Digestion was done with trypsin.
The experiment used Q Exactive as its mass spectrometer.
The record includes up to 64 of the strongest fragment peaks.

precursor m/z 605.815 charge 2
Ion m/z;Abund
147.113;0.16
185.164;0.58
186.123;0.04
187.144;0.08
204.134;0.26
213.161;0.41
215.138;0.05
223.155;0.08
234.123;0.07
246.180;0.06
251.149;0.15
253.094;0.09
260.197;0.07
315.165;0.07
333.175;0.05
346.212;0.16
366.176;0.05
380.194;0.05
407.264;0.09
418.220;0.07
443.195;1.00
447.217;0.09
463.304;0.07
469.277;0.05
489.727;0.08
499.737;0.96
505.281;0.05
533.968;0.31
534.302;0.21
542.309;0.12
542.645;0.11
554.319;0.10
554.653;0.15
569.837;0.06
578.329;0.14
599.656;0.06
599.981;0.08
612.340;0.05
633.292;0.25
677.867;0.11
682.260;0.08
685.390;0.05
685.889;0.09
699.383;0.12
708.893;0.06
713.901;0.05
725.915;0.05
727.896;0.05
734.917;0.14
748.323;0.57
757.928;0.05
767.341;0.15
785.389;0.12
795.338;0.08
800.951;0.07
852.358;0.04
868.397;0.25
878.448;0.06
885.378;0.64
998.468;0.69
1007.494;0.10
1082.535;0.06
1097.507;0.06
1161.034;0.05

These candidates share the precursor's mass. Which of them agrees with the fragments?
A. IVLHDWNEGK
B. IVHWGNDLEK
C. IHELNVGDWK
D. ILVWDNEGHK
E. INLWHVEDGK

Candidate A, IVLHDWNEGK. Matched b and y ions stand at 15 for A, 4 for B, 4 for C, 3 for D and 3 for E.

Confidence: secure, 99%
Annotated peaks:
147.113,y1+
185.164,a2+
186.123,y2-H2O+
204.134,y2+
213.161,b2+
223.155,LH-CO internal
251.149,LH internal
253.094,HD internal
315.165,y3-H2O+
333.175,y3+
366.176,LHD internal
443.195,y7++
447.217,y4+
463.304,b4+
499.737,y8++
578.329,b5+
633.292,y5+
748.323,y6+
878.448,b7+
885.378,y7+
998.468,y8+
1007.494,b8+